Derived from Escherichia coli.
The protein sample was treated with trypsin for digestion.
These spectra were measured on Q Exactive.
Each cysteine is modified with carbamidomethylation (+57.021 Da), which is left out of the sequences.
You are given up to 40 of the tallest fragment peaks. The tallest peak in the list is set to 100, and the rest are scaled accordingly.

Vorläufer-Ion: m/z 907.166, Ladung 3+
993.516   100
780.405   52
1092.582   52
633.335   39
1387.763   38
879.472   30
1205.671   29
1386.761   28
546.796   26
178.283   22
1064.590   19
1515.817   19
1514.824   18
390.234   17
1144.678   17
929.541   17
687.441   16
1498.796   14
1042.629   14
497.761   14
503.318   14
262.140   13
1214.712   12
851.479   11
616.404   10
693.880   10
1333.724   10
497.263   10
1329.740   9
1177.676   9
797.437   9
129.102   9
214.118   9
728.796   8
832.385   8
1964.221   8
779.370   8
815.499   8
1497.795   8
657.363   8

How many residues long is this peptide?
24 residues long.

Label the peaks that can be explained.
  262.140 y2
  390.234 y3
  503.318 y4
  616.404 y5
  687.441 y6
  815.499 y7
  929.541 y8
  1042.629 y9
  1214.712 y11
  1329.740 y12
  1386.761 y13
  693.880 y13++
  1514.824 y14
  633.335 b5
  780.405 b6
  879.472 b7
  993.516 b8
  497.263 b8++
  1092.582 b9
  546.796 b9++
  1205.671 b10
  1333.724 b11
  129.102 y1-H2O
  1497.795 y14-NH3
  851.479 a7
  1064.590 a9
  1177.676 a10
  214.118 VN internal
  1387.763 y13 isotope
  1498.796 y14-NH3 isotope
  1515.817 y14 isotope

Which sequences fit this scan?
RVVYDFVNVIQGDATLNQALIKDK [very strong]